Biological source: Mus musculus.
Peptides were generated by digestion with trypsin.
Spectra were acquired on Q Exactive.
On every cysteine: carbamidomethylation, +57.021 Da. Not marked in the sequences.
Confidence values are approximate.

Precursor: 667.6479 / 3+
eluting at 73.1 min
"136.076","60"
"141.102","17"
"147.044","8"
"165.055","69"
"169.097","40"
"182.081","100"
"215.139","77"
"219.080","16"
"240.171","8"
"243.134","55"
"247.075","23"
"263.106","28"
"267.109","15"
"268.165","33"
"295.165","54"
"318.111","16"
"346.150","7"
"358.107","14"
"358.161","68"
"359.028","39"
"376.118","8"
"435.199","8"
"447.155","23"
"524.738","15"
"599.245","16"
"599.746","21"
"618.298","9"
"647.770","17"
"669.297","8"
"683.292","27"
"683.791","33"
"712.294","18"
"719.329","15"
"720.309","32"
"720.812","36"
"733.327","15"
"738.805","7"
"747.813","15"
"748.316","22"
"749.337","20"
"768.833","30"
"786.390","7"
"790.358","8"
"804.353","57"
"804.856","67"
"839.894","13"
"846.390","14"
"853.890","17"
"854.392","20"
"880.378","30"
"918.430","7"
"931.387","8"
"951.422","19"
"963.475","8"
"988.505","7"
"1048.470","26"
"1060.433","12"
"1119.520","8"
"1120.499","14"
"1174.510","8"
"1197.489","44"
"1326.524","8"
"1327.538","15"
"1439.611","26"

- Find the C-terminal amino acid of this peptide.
  It is tyrosine (Y).

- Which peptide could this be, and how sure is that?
  #1 IEDMAMMTHLHEPAVLY 98%

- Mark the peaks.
  182.08 y1, 295.17 y2, 243.13 b2, 358.16 b3, 1060.43 b9, 1439.61 b12, 720.31 b12++, 768.83 b13++, 804.35 b14++, 853.89 b15++, 215.14 a2, 268.17 int PAV, 318.11 int DMA, 358.11 int EDM-H2O, 376.12 int EDM, 435.20 int HEPA, 447.16 int EDMA, 136.08 imm. Y, 720.81 b12++ M+1, 804.86 b14++ M+1, 854.39 b15++ M+1

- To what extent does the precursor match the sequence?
  The calculated m/z comes out at 667.6475, for an error of +0.6 ppm.